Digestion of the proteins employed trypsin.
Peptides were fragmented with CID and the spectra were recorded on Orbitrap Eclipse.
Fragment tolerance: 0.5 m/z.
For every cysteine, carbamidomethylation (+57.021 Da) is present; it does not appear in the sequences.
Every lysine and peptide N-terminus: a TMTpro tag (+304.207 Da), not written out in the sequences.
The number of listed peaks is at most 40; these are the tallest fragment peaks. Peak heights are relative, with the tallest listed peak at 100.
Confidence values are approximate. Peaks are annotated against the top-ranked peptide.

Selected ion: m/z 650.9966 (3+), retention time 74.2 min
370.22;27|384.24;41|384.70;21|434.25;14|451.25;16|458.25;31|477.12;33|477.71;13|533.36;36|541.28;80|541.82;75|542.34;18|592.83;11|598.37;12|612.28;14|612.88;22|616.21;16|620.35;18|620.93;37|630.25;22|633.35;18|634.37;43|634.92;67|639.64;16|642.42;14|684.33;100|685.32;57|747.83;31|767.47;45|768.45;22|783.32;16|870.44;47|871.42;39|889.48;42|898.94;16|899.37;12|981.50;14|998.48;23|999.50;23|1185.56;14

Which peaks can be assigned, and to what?
458.25 = y4 | 684.33 = y6 +PE | 870.44 = y7 +W | 998.48 = y8 +Q | 592.83 = y9++ +W | 434.25 = b1 +E | 533.36 = b2 +V | 630.25 = b3 +P | 767.47 = b4 +H | 384.24 = b4++ | 541.28 = b6++ +WQ | 634.37 = b7++ +W | 747.83 = b9++ +PE | 783.32 = b10++ +A | 370.22 = y3-NH3 | 981.50 = y8-NH3 | 685.32 = y6 isotope | 768.45 = b4 isotope

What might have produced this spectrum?
EVPHWQWPEAPDR
Est. probability: 0.99
Could also be: -

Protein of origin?
Hemoglobin-like protein HbO (KY5_4286, A0A291QCU8), residues 145 to 157.

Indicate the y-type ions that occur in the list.
y4, y6, y7, y8 and y9.

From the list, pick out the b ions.
b1, b2, b3, b4, b6, b7, b9 and b10.